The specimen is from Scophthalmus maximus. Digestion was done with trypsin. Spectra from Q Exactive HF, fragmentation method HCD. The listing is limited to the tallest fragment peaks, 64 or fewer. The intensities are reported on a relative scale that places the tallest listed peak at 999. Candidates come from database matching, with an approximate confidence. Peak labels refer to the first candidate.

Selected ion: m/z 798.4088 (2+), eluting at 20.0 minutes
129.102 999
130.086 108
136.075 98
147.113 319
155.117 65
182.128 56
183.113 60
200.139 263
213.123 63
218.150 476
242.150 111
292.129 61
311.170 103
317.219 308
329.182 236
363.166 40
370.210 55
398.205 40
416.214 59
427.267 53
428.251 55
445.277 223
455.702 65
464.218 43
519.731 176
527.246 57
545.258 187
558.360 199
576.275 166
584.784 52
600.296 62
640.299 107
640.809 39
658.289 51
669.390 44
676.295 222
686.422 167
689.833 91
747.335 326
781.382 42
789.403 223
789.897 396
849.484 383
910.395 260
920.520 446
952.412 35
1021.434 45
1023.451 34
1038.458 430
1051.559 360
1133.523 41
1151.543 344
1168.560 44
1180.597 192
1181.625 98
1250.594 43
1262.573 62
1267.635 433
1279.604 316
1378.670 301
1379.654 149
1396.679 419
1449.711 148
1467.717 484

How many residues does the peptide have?
14 residues.

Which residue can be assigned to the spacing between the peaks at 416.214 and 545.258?
The spacing of 129.044 matches glutamate (E), whose residue mass is 129.043.

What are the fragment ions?
147.113 y1+ +K | 218.150 y2+ +A | 317.219 y3+ +V | 445.277 y4+ +Q | 558.360 y5+ +L | 686.422 y6+ +Q | 849.484 y7+ +Y | 920.520 y8+ +A | 1051.559 y9+ +M | 1180.597 y10+ +E | 1267.635 y11+ +S | 1396.679 y12+ +E | 1467.717 y13+ +A | 200.139 b2+ +KA | 329.182 b3+ +E | 416.214 b4+ +S | 545.258 b5+ +E | 676.295 b6+ +M | 747.335 b7+ +A | 910.395 b8+ +Y | 455.702 b8++ | 1038.458 b9+ +Q | 519.731 b9++ | 1151.543 b10+ +L | 576.275 b10++ | 1279.604 b11+ +Q | 640.299 b11++ | 1378.670 b12+ +V | 689.833 b12++ | 1449.711 b13+ +A | 129.102 y1-H2O+ | 130.086 y1-NH3+ | 427.267 y4-H2O+ | 428.251 y4-NH3+ | 669.390 y6-NH3+ | 1379.654 y12-NH3+ | 182.128 b2-H2O+ | 183.113 b2-NH3+ | 311.170 b3-H2O+ | 398.205 b4-H2O+ | 527.246 b5-H2O+ | 658.289 b6-H2O+ | 1021.434 b9-NH3+ | 1133.523 b10-H2O+ | 1262.573 b11-NH3+ | 789.403 precursor-H2O++ | 789.897 precursor-NH3++ | 242.150 QL internal | 292.129 YQ internal | 363.166 AYQ internal | 370.210 QLQ internal | 136.075 imm. Y

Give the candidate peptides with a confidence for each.
KAESEMAYQLQVAK (very high, 99%)

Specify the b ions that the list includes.
b2, b3, b4, b5, b6, b7, b8, b9, b10, b11, b12 and b13.

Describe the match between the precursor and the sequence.
Since the calculated m/z is 798.4085, the error works out to +0.3 ppm.